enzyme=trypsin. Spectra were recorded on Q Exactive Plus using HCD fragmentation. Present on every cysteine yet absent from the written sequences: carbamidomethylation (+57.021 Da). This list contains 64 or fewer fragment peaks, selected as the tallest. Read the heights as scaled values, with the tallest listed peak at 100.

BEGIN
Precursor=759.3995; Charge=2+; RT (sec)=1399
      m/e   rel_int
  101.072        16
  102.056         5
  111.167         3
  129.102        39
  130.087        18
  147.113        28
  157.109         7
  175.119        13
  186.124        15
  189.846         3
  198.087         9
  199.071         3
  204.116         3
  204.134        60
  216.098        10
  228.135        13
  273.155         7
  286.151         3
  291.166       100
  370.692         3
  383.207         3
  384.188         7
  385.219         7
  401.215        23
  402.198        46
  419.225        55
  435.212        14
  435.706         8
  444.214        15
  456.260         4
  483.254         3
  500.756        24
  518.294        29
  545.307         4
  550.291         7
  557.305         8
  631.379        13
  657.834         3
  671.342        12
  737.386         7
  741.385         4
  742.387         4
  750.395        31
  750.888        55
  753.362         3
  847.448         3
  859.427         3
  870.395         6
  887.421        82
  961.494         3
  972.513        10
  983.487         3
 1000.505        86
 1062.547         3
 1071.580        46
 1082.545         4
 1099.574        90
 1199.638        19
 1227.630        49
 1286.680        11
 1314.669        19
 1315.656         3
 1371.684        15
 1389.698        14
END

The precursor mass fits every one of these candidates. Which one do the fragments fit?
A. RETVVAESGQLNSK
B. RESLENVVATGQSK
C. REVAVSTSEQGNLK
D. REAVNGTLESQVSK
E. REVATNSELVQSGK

E (REVATNSELVQSGK). Count of matched b and y ions: 3 for A, 6 for B, 6 for C, 5 for D and 24 for E.

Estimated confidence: firm
Peak assignments:
| m/z | ion |
|---|---|
| 101.07 | immonium Q |
| 102.06 | immonium E |
| 129.10 | y_1-H2O |
| 130.09 | y_1-NH3 |
| 147.11 | y_1 |
| 186.12 | y_2-H2O |
| 198.09 | int(TN-H2O) |
| 204.13 | y_2 |
| 216.10 | int(TN) |
| 228.14 | int(VQ) |
| 273.16 | y_3-H2O |
| 286.15 | b_2 |
| 291.17 | y_3 |
| 370.69 | b_7-H2O++ |
| 385.22 | b_3 |
| 401.22 | y_4-H2O |
| 402.20 | y_4-NH3 |
| 419.23 | y_4 |
| 435.21 | b_8-H2O++ |
| 444.21 | b_8++ |
| 456.26 | b_4 |
| 500.76 | b_9++ |
| 518.29 | y_5 |
| 550.29 | b_10++ |
| 557.31 | b_5 |
| 631.38 | y_6 |
| 657.83 | b_12++ |
| 671.34 | b_6 |
| 750.40 | precursor-H2O++ |
| 750.89 | precursor-NH3++ |
| 847.45 | y_8 |
| 859.43 | a_8 |
| 870.40 | b_8-NH3 |
| 887.42 | b_8 |
| 961.49 | y_9 |
| 972.51 | a_9 |
| 983.49 | b_9-NH3 |
| 1000.51 | b_9 |
| 1062.55 | y_10 |
| 1071.58 | a_10 |
| 1082.55 | b_10-NH3 |
| 1099.57 | b_10 |
| 1199.64 | a_11 |
| 1227.63 | b_11 |
| 1314.67 | b_12 |
| 1371.68 | b_13 |